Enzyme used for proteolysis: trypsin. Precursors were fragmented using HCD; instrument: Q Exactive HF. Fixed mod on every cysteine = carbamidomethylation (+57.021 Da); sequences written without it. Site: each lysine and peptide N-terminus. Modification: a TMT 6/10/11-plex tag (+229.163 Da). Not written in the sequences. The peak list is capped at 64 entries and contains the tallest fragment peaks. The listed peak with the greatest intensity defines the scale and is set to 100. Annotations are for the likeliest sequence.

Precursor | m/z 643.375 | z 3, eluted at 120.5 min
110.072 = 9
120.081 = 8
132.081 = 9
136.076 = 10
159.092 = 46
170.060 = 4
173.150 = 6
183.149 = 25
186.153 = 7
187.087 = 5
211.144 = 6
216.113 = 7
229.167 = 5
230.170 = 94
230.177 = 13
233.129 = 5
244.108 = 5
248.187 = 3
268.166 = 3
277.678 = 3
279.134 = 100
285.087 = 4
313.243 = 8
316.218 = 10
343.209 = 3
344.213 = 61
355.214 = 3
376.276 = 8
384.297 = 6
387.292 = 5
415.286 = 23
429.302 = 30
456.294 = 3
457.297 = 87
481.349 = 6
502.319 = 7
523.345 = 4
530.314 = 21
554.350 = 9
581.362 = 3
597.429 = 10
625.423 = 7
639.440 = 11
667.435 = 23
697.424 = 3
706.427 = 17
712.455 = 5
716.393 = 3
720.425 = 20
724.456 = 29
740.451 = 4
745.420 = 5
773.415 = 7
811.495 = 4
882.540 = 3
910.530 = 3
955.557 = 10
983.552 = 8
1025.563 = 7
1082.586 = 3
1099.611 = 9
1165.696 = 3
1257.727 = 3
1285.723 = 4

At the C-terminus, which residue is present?
Tyrosine, symbol Y.

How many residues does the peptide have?
13 residues long.

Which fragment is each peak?
136.076: immonium Y, 159.092: immonium W, 183.149: int(LP-CO), 211.144: int(LP), 216.113: int(GW-CO), 230.170: whole tag, 244.108: int(GW), 268.166: int(PLG), 279.134: y2, 316.218: a1, 344.213: b1, 387.292: int(GK-CO), 415.286: int(GK), 429.302: a2, 457.297: b2, 530.314: int(DGK), 554.350: b3, 625.423: int(GKPI), 639.440: a4, 667.435: b4, 716.393: int(WDGK), 720.425: b9^2, 724.456: b5, 882.540: a6, 910.530: b6, 1025.563: b7, 1082.586: b8

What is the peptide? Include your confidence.
#1 NLPLGWDGKPIPY (99%)

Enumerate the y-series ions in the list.
y2.